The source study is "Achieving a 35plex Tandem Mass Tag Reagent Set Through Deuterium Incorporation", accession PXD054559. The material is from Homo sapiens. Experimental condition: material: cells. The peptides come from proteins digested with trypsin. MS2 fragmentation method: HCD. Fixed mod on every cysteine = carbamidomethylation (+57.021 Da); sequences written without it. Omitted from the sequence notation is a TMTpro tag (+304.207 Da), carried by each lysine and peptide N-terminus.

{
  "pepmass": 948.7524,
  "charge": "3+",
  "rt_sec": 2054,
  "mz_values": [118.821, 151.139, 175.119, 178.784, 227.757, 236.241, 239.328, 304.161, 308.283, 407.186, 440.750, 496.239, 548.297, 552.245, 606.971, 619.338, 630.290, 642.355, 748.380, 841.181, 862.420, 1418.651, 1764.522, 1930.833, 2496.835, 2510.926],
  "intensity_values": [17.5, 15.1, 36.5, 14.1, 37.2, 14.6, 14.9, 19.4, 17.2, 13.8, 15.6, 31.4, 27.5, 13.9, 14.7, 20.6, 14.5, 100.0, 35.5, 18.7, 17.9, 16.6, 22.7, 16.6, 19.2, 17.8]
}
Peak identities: 175.119: y1+ +R | 304.161: y2+ +E | 642.355: y5+ +PQL | 548.297: b2+ +DQ | 619.338: b3+ +A | 748.380: b4+ +E | 862.420: b5+ +N | 1418.651: y12-CH4SO+
Matches:
1) DQAENEDGAQENTFSM[+15.9949]DPQLER, 90%
PTMs: oxidation on M16
Theoretical neutral mass: 2843.2477 Da
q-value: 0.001
Protein match: Dynamin-2 (DNM2, P50570)
Position in protein: 630-651
Residues the ladder does not order: D1-Q2, E6-D17, P18-L20